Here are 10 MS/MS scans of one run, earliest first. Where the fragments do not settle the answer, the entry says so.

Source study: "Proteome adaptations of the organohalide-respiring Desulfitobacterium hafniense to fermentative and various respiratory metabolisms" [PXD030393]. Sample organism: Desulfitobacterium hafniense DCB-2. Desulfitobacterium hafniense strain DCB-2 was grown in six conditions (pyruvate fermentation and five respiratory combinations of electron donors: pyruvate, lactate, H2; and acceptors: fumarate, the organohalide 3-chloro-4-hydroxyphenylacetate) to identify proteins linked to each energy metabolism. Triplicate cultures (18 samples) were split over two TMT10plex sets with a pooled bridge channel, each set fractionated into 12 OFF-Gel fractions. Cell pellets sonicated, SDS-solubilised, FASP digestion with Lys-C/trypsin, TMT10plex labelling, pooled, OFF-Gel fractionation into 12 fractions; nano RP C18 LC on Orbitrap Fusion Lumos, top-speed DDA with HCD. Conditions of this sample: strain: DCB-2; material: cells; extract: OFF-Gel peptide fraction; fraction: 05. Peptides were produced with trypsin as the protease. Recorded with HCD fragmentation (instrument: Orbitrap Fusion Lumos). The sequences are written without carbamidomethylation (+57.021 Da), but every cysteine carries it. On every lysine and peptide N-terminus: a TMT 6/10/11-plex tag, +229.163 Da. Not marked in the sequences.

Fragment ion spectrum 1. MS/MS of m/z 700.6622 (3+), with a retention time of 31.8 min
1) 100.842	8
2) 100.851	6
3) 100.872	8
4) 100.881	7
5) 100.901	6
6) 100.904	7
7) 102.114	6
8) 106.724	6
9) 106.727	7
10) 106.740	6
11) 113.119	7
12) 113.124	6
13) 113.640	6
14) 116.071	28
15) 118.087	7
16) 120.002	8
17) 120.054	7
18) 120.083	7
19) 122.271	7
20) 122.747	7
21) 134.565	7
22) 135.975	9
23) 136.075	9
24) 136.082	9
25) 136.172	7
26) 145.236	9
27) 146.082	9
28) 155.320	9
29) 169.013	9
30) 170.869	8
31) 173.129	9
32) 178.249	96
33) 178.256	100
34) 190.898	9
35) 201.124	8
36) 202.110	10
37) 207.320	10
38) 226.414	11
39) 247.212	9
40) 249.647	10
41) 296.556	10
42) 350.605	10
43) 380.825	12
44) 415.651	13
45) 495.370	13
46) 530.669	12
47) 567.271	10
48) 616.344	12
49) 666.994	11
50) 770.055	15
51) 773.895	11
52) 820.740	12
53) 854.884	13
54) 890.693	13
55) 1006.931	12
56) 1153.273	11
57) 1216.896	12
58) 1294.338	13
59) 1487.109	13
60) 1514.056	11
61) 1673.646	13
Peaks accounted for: no ion series assigned
Ranked matches: none found

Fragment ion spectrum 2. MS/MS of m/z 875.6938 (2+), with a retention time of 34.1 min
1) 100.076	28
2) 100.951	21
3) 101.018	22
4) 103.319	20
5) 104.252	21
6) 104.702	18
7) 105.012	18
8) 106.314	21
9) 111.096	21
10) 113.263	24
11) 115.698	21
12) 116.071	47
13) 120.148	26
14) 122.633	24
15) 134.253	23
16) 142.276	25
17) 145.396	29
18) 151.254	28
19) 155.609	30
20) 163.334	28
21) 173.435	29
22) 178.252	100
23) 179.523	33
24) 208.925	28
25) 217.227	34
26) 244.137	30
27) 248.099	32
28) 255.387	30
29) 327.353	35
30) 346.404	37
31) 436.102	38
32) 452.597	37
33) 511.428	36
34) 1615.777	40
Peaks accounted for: no ion series assigned
Ranked matches: unidentified

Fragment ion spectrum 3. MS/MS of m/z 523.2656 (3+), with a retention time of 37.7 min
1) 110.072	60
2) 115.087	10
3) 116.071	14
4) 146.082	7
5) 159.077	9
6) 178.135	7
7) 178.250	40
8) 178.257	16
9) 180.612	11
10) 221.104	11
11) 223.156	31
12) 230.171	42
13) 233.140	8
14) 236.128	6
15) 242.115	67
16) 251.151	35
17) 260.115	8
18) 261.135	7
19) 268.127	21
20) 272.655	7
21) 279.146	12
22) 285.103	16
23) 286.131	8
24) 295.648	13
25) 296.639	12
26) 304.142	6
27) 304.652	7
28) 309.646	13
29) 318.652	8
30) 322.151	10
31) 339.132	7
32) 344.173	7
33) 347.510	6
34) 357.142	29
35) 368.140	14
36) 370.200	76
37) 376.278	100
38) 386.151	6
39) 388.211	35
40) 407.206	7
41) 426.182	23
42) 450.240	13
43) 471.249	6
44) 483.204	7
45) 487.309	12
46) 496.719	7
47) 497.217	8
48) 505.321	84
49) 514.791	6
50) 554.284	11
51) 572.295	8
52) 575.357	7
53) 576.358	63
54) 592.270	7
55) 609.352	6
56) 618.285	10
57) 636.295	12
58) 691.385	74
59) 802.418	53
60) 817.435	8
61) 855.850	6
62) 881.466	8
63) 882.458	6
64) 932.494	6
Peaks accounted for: no ion series assigned
Ranked matches: unidentified

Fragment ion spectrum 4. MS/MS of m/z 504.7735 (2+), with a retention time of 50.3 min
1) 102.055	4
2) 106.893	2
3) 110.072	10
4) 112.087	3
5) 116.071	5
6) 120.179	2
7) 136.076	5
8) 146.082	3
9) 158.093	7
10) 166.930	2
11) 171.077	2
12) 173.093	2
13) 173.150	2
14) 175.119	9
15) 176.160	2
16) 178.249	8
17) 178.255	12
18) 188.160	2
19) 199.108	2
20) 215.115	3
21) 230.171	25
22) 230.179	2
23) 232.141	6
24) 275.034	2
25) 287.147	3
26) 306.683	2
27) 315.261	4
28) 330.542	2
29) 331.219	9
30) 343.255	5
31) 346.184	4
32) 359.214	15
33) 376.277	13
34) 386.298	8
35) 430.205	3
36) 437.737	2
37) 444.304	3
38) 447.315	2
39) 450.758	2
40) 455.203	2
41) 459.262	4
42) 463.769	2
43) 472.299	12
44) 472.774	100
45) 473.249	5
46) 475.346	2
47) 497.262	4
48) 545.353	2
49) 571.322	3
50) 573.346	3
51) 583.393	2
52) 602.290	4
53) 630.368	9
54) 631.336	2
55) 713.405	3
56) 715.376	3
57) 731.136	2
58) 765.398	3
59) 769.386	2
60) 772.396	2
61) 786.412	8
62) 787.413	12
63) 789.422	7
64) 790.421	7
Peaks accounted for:
y1 +R: 175.119
y2 +G: 232.141
b1 +L: 343.255
b2 +E: 472.299
b3 +T: 573.346
b4 +G: 630.368
y1-NH3: 158.093
y2-NH3: 215.115
y5-CH4SO: 473.249
y6-CH4SO: 602.290
b5-CH4SO: 713.405
a1: 315.261
a2: 444.304
a3: 545.353
precursor-CH4SO(2+): 472.774
immonium E: 102.055
immonium R-NH3: 112.087
cleaved tag: 230.171
Ranked matches:
1. LETGM(+15.99)GR, 85%
Backbone bonds with an ion: 6 of 6
Species: Desulfitobacterium hafniense
Residues the ladder does not order: none

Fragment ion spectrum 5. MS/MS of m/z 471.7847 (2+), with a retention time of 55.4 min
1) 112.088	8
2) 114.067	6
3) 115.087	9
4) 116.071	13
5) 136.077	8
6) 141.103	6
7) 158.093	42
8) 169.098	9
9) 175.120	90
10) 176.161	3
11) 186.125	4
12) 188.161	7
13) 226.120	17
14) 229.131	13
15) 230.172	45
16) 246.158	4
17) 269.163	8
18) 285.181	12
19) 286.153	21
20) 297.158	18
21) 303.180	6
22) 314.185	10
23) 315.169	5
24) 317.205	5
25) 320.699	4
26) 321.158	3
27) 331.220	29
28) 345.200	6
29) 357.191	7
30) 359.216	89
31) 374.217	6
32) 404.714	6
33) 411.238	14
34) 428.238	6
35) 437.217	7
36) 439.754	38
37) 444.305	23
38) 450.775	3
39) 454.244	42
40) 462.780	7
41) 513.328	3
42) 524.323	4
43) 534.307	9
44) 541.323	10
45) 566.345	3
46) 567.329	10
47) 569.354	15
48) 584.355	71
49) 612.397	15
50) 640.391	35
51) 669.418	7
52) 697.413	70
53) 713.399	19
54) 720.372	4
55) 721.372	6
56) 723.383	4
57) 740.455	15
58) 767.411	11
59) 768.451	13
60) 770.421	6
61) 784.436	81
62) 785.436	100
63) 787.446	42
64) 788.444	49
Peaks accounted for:
y1 +R: 175.120
y2 +A: 246.158
y3 +G: 303.180
y4 +A: 374.217
y6 +LP: 584.355
b1 +E: 359.216
b3 +LP: 569.354
b4 +A: 640.391
b5 +G: 697.413
b6 +A: 768.451
y1-NH3: 158.093
y2-NH3: 229.131
y3-NH3: 286.153
y4-NH3: 357.191
y5-NH3: 454.244
y6-NH3: 567.329
a1: 331.220
a2: 444.305
a4: 612.397
a5: 669.418
a6: 740.455
precursor-H2O(2+): 462.780
int. PA-CO: 141.103
int. PA: 169.098
int. PAG: 226.120
int. PAGA: 297.158
immonium R-NH3: 112.088
cleaved tag: 230.172
Ranked matches:
1. ELPAGAR, 55%

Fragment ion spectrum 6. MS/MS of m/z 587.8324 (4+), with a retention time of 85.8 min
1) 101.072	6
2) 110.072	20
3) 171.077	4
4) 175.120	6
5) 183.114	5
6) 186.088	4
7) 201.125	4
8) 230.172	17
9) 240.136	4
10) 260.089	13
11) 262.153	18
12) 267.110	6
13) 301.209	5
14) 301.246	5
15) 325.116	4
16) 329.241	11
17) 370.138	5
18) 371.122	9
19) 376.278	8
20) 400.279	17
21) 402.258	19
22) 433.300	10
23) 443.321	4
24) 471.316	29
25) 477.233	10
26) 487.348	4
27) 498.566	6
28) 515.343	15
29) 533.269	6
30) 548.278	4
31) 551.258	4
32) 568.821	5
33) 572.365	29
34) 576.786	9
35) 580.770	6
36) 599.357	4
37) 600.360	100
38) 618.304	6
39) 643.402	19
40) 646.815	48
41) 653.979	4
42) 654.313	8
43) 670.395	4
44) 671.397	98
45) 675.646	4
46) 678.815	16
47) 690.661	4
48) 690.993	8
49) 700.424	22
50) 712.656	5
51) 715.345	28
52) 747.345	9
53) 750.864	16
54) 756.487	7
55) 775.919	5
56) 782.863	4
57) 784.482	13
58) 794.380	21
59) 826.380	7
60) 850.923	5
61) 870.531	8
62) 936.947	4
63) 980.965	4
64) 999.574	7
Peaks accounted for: no ion series assigned
Ranked matches: no reliable match

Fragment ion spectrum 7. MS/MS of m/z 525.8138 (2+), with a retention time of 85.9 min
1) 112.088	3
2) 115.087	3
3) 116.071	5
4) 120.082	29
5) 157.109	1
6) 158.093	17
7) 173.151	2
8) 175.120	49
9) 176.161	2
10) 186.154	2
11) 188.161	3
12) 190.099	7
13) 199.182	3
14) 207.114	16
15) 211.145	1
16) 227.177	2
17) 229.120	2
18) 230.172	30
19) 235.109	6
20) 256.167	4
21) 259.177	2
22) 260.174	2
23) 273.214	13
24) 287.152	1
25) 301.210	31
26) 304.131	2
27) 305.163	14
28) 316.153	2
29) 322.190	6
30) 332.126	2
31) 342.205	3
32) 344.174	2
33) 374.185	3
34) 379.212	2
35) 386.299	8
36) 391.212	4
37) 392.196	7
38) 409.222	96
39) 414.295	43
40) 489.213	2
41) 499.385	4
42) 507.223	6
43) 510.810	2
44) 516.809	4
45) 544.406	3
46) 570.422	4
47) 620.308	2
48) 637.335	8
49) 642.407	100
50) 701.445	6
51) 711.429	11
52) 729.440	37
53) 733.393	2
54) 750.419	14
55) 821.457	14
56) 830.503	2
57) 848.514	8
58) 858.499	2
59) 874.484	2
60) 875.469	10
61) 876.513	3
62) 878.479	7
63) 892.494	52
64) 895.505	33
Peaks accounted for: no ion series assigned
Ranked matches: no reliable match

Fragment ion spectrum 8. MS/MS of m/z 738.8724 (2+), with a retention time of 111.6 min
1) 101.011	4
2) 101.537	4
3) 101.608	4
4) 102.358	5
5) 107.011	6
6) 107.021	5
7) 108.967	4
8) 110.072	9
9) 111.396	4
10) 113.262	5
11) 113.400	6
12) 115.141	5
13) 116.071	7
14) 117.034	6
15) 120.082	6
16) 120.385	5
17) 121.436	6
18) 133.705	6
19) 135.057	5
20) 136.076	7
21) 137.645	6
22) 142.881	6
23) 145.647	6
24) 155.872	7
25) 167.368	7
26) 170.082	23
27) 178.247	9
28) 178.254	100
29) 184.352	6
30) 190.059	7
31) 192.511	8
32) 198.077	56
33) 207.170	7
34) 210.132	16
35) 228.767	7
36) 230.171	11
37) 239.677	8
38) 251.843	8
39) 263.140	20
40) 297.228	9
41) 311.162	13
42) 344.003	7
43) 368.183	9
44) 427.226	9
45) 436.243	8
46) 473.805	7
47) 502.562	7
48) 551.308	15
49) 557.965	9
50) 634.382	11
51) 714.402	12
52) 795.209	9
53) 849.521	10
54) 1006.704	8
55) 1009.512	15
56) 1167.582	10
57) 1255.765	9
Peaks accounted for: no ion series assigned
Ranked matches: not identified

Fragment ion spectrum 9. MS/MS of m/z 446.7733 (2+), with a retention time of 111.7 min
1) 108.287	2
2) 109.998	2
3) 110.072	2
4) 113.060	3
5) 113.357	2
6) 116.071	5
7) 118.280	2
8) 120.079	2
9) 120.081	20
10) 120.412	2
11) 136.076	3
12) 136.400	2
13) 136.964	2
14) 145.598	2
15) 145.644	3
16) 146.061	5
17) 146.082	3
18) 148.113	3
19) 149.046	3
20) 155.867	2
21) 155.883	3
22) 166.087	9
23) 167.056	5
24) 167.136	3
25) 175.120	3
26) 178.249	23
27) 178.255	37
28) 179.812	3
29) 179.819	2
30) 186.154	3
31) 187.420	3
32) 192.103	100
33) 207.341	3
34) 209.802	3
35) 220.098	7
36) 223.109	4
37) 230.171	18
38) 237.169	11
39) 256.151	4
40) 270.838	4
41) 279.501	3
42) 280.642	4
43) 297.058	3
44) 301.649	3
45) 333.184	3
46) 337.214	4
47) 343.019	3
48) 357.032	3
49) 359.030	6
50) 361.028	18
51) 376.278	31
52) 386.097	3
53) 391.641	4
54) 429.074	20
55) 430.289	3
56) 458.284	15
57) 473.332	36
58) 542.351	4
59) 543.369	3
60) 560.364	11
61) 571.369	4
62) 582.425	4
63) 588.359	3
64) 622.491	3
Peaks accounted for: no ion series assigned
Ranked matches: none found

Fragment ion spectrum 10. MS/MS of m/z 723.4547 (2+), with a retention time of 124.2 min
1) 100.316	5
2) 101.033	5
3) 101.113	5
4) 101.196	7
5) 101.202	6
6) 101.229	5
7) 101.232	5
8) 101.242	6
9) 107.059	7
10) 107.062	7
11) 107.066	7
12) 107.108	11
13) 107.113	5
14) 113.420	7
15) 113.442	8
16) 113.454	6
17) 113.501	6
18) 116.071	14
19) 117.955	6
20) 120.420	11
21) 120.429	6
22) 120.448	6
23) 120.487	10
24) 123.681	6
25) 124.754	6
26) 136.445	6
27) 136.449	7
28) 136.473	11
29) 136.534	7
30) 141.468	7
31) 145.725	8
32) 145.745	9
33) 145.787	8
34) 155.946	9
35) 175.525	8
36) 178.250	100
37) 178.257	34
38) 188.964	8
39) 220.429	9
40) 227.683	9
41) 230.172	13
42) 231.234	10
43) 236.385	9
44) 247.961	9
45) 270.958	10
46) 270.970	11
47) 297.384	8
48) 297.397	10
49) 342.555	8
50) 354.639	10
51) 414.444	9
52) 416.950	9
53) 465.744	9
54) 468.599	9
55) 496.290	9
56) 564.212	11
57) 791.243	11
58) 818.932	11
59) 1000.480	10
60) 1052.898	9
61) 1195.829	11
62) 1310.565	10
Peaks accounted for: no ion series assigned
Ranked matches: none found